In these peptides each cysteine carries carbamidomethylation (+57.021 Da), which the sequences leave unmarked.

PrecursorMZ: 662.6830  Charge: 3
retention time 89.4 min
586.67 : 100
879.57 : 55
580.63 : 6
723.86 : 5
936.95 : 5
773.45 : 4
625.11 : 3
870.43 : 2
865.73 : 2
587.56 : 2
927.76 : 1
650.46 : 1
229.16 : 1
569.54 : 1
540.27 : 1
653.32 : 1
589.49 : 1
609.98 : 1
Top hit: IDPDVEVDK[Label:13C(6)15N(2)]GTDALQNLK[Label:13C(6)15N(2)]
Match confidence: highly likely
PTMs: a heavy SILAC label on K9 and a heavy SILAC label on K18; Chemical formula: C72[13C]12H140N18[15N]4O32; Theoretical neutral mass: 1985.0288 Da; Mass error: -0.8 ppm; Share of listed intensity explained: 91%; Bond coverage: 4 of 17; Order taken from the database: P3-D4, E6-K18
What each peak is:
| m/z | ion |
|---|---|
| 229.16 | b2 |
| 540.27 | b5 |
| 586.67 | y16+++ |
| 625.11 | y17+++ |
| 723.86 | y13++ |
| 773.45 | y14++ |
| 870.43 | y16-H2O++ |
| 879.57 | y16++ |
| 936.95 | y17++ |

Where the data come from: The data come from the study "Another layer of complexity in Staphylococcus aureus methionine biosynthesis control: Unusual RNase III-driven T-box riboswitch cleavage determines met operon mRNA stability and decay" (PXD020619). The sample was prepared from Staphylococcus aureus subsp. aureus str. Newman. The peptides come from proteins digested with trypsin. Acquired with CID fragmentation. Fragments were measured at unit resolution, so match them within 0.5 m/z.